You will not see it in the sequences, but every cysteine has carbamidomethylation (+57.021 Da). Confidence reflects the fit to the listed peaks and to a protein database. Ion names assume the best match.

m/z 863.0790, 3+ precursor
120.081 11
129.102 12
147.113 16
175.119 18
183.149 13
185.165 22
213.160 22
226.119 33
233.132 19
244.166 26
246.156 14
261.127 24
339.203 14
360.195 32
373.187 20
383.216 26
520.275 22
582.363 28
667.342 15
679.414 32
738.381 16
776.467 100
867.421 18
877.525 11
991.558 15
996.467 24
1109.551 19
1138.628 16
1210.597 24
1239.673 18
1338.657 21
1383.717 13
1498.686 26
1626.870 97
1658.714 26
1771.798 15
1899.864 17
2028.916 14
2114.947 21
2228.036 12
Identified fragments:
- 360.195: b3
- 383.216: y3
- 1498.686: y13
- 1658.714: y14
- 261.127: internal LM[Oxidation]
- 1210.597: y10
- 996.467: y8
- 520.275: y4
- 185.165: a2
- 213.160: b2
- 2114.947: y20
- 1338.657: y12
- 233.132: internal LM[Oxidation]-CO
- 1109.551: y9
- 175.119: y1
- 867.421: y7
- 1899.864: y17
- 738.381: y6
- 667.342: y5
- 1771.798: y15
- 246.156: y2
- 2228.036: y21
- 120.081: F immonium
Proposed peptide: VLM[Oxidation]LSGAGALCCGATLEEAFHHAR
Confidence: very high
Modifications: oxidation on M3
Error: +0.4 ppm
Matched intensity: 49%
Bond coverage: 18 of 23
Order not shown by the fragments: V1-L2, S5-A7, G8-A9, G13-A14

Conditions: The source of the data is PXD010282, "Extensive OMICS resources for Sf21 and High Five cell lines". Organisms in this study: Spodoptera frugiperda and Trichoplusia ni. Sample conditions: strain: Sf21; material: cells; extract: tryptic peptides, high pH reversed-phase prefractionated; method: MaxQuant Andromeda peak list, HCD FTMS. Digestion of the proteins employed trypsin. Note that fragments of known charge are reported as if singly charged.